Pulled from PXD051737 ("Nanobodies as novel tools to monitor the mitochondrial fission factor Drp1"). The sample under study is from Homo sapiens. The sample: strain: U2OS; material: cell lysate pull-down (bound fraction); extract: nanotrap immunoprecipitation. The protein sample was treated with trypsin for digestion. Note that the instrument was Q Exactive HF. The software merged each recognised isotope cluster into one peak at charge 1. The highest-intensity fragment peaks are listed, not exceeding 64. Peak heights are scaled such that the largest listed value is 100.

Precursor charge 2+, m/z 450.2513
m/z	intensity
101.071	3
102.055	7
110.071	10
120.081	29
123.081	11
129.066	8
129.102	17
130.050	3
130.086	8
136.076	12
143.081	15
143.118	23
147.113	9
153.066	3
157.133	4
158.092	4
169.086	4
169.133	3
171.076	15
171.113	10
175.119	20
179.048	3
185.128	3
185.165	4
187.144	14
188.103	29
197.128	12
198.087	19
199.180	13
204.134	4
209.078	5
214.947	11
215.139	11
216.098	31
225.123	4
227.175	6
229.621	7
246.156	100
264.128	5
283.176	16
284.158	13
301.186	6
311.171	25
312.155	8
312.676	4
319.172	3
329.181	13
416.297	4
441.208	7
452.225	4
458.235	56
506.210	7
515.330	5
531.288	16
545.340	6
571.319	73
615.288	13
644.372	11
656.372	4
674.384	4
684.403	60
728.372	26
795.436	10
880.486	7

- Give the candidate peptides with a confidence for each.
  NTILPDAR (99%)

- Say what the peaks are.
  246.156 is y2; 571.319 is y5; 684.403 is y6; 458.235 is y4; 216.098 is b2; 188.103 is a2; 311.171 is b3-H2O; 175.119 is y1; 198.087 is b2-H2O; 187.144 is internal-TI-CO; 199.180 is internal-IL-CO; 329.181 is b3; 197.128 is internal-TI-H2O; 215.139 is internal-TI; 312.155 is b3-NH3; 441.208 is y4-NH3; 229.621 is y4++; 227.175 is internal-IL; 301.186 is a3; 158.092 is y1-NH3

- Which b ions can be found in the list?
  b2 and b3.

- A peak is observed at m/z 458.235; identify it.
  At m/z 458.235: y4, corresponding to the last 4 residues (PDAR), charge 1+.

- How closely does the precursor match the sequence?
  That is an error of +0.9 ppm, since the calculated m/z is 450.2509.

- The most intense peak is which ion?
  At m/z 246.156 the ion is y2, which denotes the last 2 residues (AR), charge 1+.